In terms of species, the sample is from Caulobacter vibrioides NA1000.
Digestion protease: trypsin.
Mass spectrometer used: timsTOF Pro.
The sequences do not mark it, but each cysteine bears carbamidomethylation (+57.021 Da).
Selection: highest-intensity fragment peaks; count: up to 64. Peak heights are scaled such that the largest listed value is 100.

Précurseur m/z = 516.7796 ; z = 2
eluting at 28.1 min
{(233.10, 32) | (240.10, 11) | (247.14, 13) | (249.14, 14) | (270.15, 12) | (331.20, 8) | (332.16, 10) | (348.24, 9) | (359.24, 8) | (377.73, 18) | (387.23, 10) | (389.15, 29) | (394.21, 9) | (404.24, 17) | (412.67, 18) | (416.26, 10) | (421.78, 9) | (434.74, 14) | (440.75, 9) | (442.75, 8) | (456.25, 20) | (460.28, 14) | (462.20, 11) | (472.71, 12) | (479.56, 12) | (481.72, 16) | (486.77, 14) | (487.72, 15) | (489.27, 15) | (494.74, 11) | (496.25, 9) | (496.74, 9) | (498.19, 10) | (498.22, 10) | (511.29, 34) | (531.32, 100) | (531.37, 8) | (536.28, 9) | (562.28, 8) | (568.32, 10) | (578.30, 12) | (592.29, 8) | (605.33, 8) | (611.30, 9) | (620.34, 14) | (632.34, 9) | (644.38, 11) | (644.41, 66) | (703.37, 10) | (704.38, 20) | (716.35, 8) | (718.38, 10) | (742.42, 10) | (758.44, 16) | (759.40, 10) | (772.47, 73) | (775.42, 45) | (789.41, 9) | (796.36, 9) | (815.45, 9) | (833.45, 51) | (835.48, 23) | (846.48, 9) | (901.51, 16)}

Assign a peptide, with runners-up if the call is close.
* MEQLATLAR 0.99

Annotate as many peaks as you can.
531.32 y5, 772.47 y7, 644.41 y6, 233.10 a2, 389.15 b3, 377.73 y7-H2O^2+, 901.51 y8, 460.28 y4, 359.24 y3, 442.75 y8-NH3^2+

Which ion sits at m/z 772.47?
mz=772.47; ion=y7; description=the last 7 residues (QLATLAR), charge 1+

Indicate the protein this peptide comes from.
Signal recognition particle protein (srp, A0A0H3CCF4), residues 146 to 154.

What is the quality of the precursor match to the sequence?
The theoretical value, m/z 516.7790, yields a relative error of +1.2 ppm.

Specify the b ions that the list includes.
b3.